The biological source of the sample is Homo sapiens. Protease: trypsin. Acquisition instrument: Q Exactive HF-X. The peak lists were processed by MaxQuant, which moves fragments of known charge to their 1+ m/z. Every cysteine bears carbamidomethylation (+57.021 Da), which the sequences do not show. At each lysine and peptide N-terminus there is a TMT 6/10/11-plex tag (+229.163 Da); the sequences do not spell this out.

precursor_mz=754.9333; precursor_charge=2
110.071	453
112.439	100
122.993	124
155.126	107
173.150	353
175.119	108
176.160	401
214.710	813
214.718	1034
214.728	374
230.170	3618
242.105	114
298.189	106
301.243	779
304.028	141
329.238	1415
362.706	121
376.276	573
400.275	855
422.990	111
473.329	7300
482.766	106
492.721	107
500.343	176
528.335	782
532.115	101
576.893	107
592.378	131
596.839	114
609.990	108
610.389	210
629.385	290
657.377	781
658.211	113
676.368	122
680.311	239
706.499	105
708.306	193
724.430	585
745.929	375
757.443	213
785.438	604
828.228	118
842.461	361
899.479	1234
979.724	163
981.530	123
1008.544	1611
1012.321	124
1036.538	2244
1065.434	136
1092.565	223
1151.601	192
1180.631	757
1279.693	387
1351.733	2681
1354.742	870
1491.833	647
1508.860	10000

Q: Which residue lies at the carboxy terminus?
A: K (lysine).

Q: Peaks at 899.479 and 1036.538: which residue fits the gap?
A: A difference of 137.059 is observed; it matches histidine (H), residue mass 137.059.

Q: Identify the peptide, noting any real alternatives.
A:
1. VAQEQGGHPK (confidence 0.99)

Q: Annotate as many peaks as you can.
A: 376.276 y1 | 473.329 y2 | 610.389 y3 | 724.430 y5 | 981.530 y7 | 1180.631 y9 | 329.238 b1 | 400.275 b2 | 528.335 b3 | 657.377 b4 | 785.438 b5 | 842.461 b6 | 899.479 b7 | 1036.538 b8 | 592.378 y3-H2O | 1092.565 y8-NH3 | 301.243 a1 | 500.343 a3 | 629.385 a4 | 757.443 a5 | 1008.544 a8 | 745.929 precursor-H2O^2 | 1508.860 precursor | 110.071 Imm-H | 230.170 whole tag

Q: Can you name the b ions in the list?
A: b1, b2, b3, b4, b5, b6, b7 and b8.

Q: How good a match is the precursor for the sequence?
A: The mass error is +0.5 ppm, as the calculated m/z is 754.9329.

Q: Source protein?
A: Myosin-14 (MYH14, Q7Z406), residues 572 to 581.

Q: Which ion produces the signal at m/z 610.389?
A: The ion at m/z 610.389 is y3, corresponding to the last 3 residues (HPK), charge 1+.